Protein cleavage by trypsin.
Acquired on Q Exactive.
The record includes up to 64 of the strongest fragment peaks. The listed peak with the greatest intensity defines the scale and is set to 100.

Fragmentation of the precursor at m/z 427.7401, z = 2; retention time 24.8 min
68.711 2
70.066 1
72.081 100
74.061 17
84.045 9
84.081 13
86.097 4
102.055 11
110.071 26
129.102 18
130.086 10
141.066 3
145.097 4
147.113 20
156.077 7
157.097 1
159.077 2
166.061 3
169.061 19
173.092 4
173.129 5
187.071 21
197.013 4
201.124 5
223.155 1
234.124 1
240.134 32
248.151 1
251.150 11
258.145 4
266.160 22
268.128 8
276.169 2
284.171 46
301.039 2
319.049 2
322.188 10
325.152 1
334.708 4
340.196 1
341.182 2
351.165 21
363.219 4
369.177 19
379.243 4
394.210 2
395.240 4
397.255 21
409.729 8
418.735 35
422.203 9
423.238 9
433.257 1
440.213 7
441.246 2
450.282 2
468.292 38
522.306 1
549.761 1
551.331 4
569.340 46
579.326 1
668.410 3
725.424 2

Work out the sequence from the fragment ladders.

The neutral mass of the precursor (m/z 427.7401, 2+) is 853.466 Da.

y fragments, read from the C-terminus, starting with one water and one proton (19.018):
y1 147.113: +128.095 = K
y2 284.171: +137.058 = H
y3 397.255: +113.084 = L/I
y4 468.292: +71.037 = A
y5 569.340: +101.048 = T
y6 668.410: +99.070 = V
y7 725.424: +57.014 = G
Subtracting the last y ion from MH+: 129.05 = E

The spectrum matches EGVTAIHK, whose calculated mass is 853.466 Da. The steps do not tell L from I, so the letters chosen there are not shown by the ladders.

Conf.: 0.99
Assigned peaks: 147.113 y1+ +K; 284.171 y2+ +H; 397.255 y3+ +I; 468.292 y4+ +A; 569.340 y5+ +T; 668.410 y6+ +V; 334.708 y6++; 725.424 y7+ +G; 363.219 y7++; 187.071 b2+ +EG; 129.102 y1-H2O+; 130.086 y1-NH3+; 266.160 y2-H2O+; 379.243 y3-H2O+; 450.282 y4-H2O+; 551.331 y5-H2O+; 276.169 y5-H2O++; 169.061 b2-H2O+; 268.128 b3-H2O+; 369.177 b4-H2O+; 440.213 b5-H2O+; 102.055 a1+; 159.077 a2+; 258.145 a3+; 418.735 precursor-H2O++; 145.097 internal TA-CO; 157.097 internal GV; 173.092 internal TA; 173.129 internal VT-CO; 201.124 internal VT; 223.155 internal IH-CO; 251.150 internal IH; 322.188 internal AIH; 423.238 internal TAIH; 72.081 V immonium; 74.061 T immonium; 84.045 E-H2O immonium; 84.081 K-NH3 immonium; 86.097 L/I immonium; 110.071 H immonium